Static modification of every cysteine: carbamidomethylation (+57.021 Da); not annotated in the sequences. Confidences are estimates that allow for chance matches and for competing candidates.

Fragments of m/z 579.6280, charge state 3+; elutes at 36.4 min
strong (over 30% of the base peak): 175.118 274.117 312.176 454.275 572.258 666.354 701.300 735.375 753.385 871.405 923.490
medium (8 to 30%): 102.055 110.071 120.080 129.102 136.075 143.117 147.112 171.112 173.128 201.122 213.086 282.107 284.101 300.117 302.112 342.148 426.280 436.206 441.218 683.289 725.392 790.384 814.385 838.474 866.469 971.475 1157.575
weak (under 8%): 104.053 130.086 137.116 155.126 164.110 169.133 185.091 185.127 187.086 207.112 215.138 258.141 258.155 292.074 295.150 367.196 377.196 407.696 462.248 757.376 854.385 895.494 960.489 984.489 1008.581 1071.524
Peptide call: RTPVPDSLGLEMEHR
P(correct): 0.99
PTMs: none
Mass error: -3.1 ppm
Share of listed intensity explained: 81%
Cleavages seen: 11 of 14
Protein match: Protein prenyltransferase alpha subunit repeat-containing protein 1 (PTAR1, Q7Z6K3)
Residues: 358-372
Measured neutral mass: 1735.862 Da
Interpreted peaks: y1 = 175.12, y2 = 312.18, y3 = 441.22, y4 = 572.26, y5 = 701.30, y6 = 814.39, y6++ = 407.70, y7 = 871.41, y7++ = 436.21, y8 = 984.49, y9 = 1071.52, b2 = 258.16, b4 = 454.28, b6 = 666.35, b7 = 753.39, b7++ = 377.20, b8 = 866.47, b9 = 923.49, b9++ = 462.25, y2-NH3 = 295.15, y5-H2O = 683.29, y5-H2O++ = 342.15, y7-NH3 = 854.39, b7-H2O = 735.38, a4 = 426.28, a7 = 725.39, a8 = 838.47, a9 = 895.49, internal LG-CO = 143.12, internal LG = 171.11, internal SL-CO = 173.13, internal PD-CO = 185.09, internal SL = 201.12, internal PD = 213.09, internal SLG = 258.14, internal PDS-H2O = 282.11, internal PDS = 300.12, Imm-E = 102.06, Imm-M = 104.05, Imm-H = 110.07

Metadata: Species sampled: Homo sapiens. Experimental condition: strain: HEK293; material: cells; extract: total proteome; method: SILAC labelling; fraction: 10. The digestion used trypsin. Fragmentation technique: HCD.